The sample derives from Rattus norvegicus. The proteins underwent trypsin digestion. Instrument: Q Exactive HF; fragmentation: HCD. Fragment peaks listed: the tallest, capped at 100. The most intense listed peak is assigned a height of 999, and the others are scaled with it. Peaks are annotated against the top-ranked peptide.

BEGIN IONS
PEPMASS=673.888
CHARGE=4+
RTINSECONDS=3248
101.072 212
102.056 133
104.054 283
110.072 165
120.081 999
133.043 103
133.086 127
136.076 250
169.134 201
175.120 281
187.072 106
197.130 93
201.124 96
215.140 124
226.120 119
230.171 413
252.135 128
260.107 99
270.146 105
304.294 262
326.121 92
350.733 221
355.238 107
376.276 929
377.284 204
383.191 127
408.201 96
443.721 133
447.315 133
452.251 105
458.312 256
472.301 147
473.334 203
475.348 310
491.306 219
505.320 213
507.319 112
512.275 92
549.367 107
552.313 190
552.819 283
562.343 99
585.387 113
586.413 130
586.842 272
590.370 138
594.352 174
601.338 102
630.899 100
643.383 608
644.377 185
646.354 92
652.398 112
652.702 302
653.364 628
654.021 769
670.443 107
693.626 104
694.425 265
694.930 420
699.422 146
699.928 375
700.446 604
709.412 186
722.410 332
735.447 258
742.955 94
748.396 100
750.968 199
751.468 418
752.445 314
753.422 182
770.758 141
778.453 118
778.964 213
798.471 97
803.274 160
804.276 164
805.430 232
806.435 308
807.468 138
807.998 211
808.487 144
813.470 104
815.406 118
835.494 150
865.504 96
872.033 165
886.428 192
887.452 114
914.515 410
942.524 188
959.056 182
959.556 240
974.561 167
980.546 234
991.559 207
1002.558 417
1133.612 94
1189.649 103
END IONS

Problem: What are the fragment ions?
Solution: 175.120 (y1 +R); 552.313 (y4 +YIT); 653.364 (y5 +T); 752.445 (y6 +V); 865.504 (y7 +L); 980.546 (y8 +D); 586.842 (b6²⁺); 643.383 (b7²⁺ +L); 699.928 (b8²⁺ +L); 735.447 (b9²⁺ +A); 778.964 (b10²⁺ +S); 807.468 (b11²⁺ +G); 914.515 (b13²⁺ +VD); 798.471 (b11-H2O²⁺); 101.072 (imm Q); 102.056 (imm E); 136.076 (imm Y); 230.171 (tag ion)

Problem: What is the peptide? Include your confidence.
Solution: [TMT6plex]-DK[TMT6plex]VQENLLASGVDLVTYITR (0.99)

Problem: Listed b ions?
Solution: b6, b7, b8, b9, b10, b11 and b13.

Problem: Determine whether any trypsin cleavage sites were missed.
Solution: Number missed: 1, directly after K2.

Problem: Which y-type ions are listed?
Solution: y1, y4, y5, y6, y7 and y8.

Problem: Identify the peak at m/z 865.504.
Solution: mz=865.504; ion=y7; description=the last 7 residues (LVTYITR), charge 1+